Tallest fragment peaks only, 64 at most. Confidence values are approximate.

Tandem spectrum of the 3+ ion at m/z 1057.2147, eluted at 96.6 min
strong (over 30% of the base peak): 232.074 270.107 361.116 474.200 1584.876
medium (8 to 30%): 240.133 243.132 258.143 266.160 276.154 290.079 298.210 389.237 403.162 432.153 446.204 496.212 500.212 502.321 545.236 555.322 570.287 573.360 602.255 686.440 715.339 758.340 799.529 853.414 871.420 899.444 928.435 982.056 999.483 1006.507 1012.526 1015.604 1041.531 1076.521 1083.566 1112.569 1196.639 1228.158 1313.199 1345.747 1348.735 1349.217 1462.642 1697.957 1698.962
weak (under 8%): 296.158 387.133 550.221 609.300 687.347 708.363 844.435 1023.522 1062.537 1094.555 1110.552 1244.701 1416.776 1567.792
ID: AC[Carbamidomethyl]ELAGIYVDDHKLPAATTQSELLALIEK
Reliability: high
Mods: carbamidomethylation on C2 | Chemical formula: C140H229N35O46S | Precursor mass error: -4.9 ppm | Explained intensity: 65% | Protein match: Bifunctional protein FolD (folD, A0A0K2G8C4) | Order taken from the database: A1-C2, Y8-D11, H12-K13, P15-A16, T19-Q20, S21-E22, E28-K29
Ion assignments: y2 at 276.15, y3 at 389.24, y4 at 502.32, y5 at 573.36, y6 at 686.44, y7 at 799.53, y9 at 1015.60, y11 at 1244.70, y12 at 1345.75, y13 at 1416.78, y15 at 1584.88, y16 at 1697.96, y18²⁺ at 982.06, y22²⁺ at 1228.16, y24²⁺ at 1313.20, b2 at 232.07, b3 at 361.12, b4 at 474.20, b5 at 545.24, b6 at 602.26, b7 at 715.34, y2-H2O at 258.14, a4 at 446.20, a7 at 687.35, int(PAA) at 240.13, int(EL) at 243.13, int(HK) at 266.16, int(C[Carbamidomethyl]E) at 290.08, int(LLA) at 298.21, int(C[Carbamidomethyl]EL) at 403.16, int(DDHK) at 496.21, int(PAATTQ) at 570.29, y16 13C at 1698.96

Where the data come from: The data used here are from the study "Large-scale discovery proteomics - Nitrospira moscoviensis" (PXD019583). The sample under study is from Nitrospira moscoviensis. Sample conditions: run type: fraction series; strain: M-1; genome: NZ_CP011801.1; material: cells; medium: NOB mineral salts medium with nitrite; setting: membrane bioreactor, steady state; extract: soluble protein fraction, high pH reversed-phase fractionated; fraction: high pH fraction 6. The digestion used trypsin. Spectra from Q Exactive.